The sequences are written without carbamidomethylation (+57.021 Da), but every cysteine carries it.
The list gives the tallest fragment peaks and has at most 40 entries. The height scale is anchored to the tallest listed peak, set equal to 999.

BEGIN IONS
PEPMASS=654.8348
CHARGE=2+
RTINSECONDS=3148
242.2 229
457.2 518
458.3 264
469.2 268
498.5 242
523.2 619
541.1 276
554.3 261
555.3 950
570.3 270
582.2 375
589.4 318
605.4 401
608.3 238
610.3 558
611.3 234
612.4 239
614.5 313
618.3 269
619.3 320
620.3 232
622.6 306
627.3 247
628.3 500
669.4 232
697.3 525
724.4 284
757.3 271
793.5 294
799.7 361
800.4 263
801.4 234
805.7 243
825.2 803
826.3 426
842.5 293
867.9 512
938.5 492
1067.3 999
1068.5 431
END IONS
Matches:
1. LQELQDLM[+15.9949]FR	99%
Formula: C57H93N15O18S
Calculated monoisotopic mass: 1307.6544 Da
Share of listed intensity explained: 32%
Species: Trypanosoma cruzi
Neutral mass: 1307.655 Da
Order taken from the database: L1-Q2, M8-R10
Ion assignments:
y3	469.2
y4	582.2
y5	697.3
y6	825.2
y7	938.5
y8	1067.3
b2	242.2
b5	612.4
y6 iso1	826.3
y8 iso1	1068.5

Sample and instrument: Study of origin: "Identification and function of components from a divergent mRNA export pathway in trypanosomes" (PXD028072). Taxon: Trypanosoma cruzi Dm28c. Recorded for this sample: strain: Dm28c; genotype: wild type. Enzymatic digestion was performed using trypsin. Mass spectrometer: LTQ Orbitrap XL ETD. The fragment scans are low resolution (about ±0.5 m/z).